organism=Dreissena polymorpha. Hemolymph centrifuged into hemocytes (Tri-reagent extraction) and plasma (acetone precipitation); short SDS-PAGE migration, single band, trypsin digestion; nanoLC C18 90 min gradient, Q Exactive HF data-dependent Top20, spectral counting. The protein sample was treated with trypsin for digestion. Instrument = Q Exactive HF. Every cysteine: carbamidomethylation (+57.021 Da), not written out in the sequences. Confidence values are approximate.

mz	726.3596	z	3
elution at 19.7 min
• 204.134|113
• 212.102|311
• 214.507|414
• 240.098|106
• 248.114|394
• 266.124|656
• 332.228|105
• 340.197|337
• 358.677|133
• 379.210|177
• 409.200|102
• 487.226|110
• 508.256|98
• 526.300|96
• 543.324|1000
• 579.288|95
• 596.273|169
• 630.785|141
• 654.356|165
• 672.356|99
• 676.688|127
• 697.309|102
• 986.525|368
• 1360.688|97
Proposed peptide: GAHIEAHTSSEASNLEPNKGK 99%
Mods: none | Elemental formula: C90H145N29O34 | Matched intensity: 83% | Bond coverage: 10 of 20 | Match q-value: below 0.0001 | Protein: Protein-tyrosine-phosphatase (DPMN_054881, A0A9D4CR81) | Residues: 949-969 | Organism: Dreissena polymorpha | Observed mass: 2176.057 Da
Identified fragments: y2 204.134, y3 332.228, y5 543.324, y9 986.525, b3 266.124, b4 379.210, b5 508.256, b6 579.288, b7^2 358.677, b8^2 409.200, b12^2 596.273, y5-17 526.300, y6-18 654.356, b3-18 248.114, b10-18^2 487.226, b13-18^2 630.785, int(PN) 212.102, int(PNK) 340.197